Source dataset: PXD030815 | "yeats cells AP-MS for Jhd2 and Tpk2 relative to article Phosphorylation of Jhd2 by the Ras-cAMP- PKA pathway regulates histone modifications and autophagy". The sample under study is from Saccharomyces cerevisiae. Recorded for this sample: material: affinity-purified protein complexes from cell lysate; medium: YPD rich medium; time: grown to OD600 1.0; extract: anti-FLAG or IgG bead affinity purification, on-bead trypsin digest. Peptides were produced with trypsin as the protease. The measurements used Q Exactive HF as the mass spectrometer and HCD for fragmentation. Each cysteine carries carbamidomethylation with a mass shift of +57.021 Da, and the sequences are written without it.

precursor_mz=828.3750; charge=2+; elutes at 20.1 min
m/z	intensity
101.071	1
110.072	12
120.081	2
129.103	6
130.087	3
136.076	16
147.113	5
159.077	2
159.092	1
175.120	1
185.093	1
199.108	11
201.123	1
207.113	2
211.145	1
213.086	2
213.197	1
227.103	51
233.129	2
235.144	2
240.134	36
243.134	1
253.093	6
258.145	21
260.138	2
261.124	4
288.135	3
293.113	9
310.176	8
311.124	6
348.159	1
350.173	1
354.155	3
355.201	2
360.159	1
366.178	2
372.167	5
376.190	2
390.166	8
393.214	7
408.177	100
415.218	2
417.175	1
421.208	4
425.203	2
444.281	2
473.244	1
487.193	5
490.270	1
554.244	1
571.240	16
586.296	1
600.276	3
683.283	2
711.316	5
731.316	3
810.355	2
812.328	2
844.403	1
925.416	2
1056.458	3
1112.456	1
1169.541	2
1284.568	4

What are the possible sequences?
AYHDLMIEEEDYK, 90%

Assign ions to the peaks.
147.113: y1
310.176: y2
425.203: y3
554.244: y4
683.283: y5
812.328: y6
925.416: y7
1056.458: y8
1169.541: y9
1284.568: y10
711.316: y11²⁺
372.167: b3
487.193: b4
600.276: b5
731.316: b6
844.403: b7
129.103: y1-H2O
130.087: y1-NH3
408.177: y3-NH3
354.155: b3-H2O
207.113: a2
243.134: internal IE
253.093: internal HD
360.159: internal DLM
366.178: internal HDL
473.244: internal DLMI
110.072: Imm-H
136.076: Imm-Y

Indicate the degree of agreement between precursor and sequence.
Calculated m/z: 828.3665; error: +10.2 ppm.

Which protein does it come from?
Clathrin heavy chain (CHC1, P22137), residues 1472 to 1484.

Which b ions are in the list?
b3, b4, b5, b6 and b7.